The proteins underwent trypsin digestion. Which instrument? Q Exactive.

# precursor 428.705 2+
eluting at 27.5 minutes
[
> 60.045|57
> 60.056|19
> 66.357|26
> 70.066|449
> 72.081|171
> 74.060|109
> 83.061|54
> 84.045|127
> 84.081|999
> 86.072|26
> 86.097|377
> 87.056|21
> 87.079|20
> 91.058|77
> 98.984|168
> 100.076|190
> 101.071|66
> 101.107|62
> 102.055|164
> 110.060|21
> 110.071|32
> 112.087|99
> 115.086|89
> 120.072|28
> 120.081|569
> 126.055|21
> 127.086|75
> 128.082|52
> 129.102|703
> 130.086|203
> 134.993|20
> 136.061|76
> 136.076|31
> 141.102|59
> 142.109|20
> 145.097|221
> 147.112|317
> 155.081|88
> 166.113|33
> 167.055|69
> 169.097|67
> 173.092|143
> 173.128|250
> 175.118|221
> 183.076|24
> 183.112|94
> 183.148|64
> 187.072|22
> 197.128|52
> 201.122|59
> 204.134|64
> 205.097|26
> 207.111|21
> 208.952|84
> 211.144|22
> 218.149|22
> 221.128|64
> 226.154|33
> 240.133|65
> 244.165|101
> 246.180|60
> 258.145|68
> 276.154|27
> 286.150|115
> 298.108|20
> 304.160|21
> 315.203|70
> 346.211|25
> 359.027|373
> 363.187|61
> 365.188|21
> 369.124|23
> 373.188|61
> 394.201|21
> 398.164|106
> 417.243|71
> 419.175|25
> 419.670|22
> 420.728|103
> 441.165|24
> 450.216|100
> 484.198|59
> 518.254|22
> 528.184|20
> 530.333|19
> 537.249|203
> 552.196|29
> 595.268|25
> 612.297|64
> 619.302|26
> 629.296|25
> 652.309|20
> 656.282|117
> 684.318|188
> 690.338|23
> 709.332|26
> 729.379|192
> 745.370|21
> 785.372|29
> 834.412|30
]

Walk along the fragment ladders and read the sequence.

The precursor is at m/z 428.705, its charge is 2+, and its neutral mass is 855.395 Da.

Here is the y series, read from the C-terminus and starting from water plus a proton (19.018):
y1 147.112: +128.094 = K
y2 276.154: +129.042 = E
y3 363.187: +87.033 = S
y4 450.216: +87.029 = S
y5 537.249: +87.033 = S
y6 684.318: +147.069 = F
y7 785.372: +101.054 = T
Beyond the last y ion, up to the whole peptide (MH+): 71.03 = A

Spectrum assigned to ATFSSSEK (calc. 855.397 Da).

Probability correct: 0.99
Labelled peaks:
147.112	y1
276.154	y2
363.187	y3
450.216	y4
537.249	y5
684.318	y6
785.372	y7
173.092	b2
129.102	y1-H2O
130.086	y1-NH3
258.145	y2-H2O
155.081	b2-H2O
145.097	a2
60.045	immonium S
74.060	immonium T
84.045	immonium E-H2O
84.081	immonium K-NH3
101.107	immonium K
102.055	immonium E
120.081	immonium F